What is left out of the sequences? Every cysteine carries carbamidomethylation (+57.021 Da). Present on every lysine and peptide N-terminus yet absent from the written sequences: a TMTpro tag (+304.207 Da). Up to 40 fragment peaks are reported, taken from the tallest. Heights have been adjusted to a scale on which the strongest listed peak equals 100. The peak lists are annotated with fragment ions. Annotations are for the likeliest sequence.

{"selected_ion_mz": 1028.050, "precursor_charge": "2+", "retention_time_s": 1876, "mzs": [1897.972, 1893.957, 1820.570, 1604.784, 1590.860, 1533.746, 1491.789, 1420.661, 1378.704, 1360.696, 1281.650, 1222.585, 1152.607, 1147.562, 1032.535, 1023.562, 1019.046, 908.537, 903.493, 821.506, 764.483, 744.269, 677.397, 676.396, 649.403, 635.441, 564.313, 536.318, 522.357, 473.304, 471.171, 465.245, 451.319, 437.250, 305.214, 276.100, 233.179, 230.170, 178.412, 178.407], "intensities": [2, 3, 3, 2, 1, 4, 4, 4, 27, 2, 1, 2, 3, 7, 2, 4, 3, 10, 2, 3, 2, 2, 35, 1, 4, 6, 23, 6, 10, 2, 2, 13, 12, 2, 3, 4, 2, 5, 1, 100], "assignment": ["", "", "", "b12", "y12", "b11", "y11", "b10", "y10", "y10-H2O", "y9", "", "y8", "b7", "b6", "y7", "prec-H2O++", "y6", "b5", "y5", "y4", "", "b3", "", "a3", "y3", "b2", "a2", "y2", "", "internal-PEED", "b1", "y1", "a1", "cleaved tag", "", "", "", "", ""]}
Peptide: CVLPEEDSGELAK
Confidence: 0.99
Modified residues: only the fixed ones | Formula: C76[13C]14H149N17[15N]4O30S | Calculated mass: 2054.0851 Da | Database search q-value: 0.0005 | Protein: Serine-threonine kinase receptor-associated protein (STRAP, Q9Y3F4) | Position in protein: 305-317 | Neutral mass: 2054.085 Da | Order not fixed by the main ion series: none

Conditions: The sample is from Homo sapiens. Digestion was done with trypsin. The measurements used Orbitrap Fusion Lumos as the mass spectrometer and HCD for fragmentation.